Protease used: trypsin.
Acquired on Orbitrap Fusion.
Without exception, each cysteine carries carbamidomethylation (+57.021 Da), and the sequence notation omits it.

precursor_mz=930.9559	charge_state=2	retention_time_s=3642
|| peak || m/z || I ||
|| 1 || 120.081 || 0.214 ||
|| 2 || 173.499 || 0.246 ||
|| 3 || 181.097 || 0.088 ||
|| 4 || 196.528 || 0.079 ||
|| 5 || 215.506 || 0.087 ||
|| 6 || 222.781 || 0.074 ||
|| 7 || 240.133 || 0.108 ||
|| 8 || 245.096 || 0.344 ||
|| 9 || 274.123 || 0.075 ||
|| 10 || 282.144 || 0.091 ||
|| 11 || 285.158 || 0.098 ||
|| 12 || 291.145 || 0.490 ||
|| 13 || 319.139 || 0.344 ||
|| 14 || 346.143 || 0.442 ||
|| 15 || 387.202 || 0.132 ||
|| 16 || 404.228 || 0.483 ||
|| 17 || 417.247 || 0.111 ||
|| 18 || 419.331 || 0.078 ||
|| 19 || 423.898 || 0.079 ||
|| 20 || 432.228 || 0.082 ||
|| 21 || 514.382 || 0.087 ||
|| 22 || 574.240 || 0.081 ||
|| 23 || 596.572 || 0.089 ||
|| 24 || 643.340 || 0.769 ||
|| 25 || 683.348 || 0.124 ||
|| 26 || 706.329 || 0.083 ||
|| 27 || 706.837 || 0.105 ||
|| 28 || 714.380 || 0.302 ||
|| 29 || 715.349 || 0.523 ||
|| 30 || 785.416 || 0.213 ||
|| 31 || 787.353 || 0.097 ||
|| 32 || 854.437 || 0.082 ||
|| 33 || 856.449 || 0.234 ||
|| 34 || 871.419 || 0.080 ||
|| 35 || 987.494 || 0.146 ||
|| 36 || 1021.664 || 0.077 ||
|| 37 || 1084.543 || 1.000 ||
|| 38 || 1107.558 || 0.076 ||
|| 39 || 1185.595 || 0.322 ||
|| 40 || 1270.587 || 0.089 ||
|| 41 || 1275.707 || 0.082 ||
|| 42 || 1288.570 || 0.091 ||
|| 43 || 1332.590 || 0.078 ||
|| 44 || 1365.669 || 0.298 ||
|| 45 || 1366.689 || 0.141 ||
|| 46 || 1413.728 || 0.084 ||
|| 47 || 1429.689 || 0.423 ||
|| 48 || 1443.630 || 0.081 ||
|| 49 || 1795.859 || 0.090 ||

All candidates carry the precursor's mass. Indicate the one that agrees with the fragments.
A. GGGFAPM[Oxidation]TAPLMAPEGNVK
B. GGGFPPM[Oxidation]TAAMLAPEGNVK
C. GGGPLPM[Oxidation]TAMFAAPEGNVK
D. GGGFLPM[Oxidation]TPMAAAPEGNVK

GGGFLPM[Oxidation]TPMAAAPEGNVK, labeled D. Matched b and y fragment ions: 4 for A, 4 for B, 4 for C and 12 for D.

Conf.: 0.99
Assigned peaks:
417.247 y4
643.340 y6
714.380 y7
785.416 y8
856.449 y9
987.494 y10
1084.543 y11
1185.595 y12
1429.689 y14
715.349 y14++
319.139 b4
432.228 b5
683.348 y14-CH4SO++
706.329 y14-H2O++
706.837 y14-NH3++
291.145 a4
404.228 a5
240.133 internal AAP
245.096 internal PM[Oxidation]
274.123 internal MAA
346.143 internal PM[Oxidation]T
574.240 internal PM[Oxidation]TPM
120.081 immonium F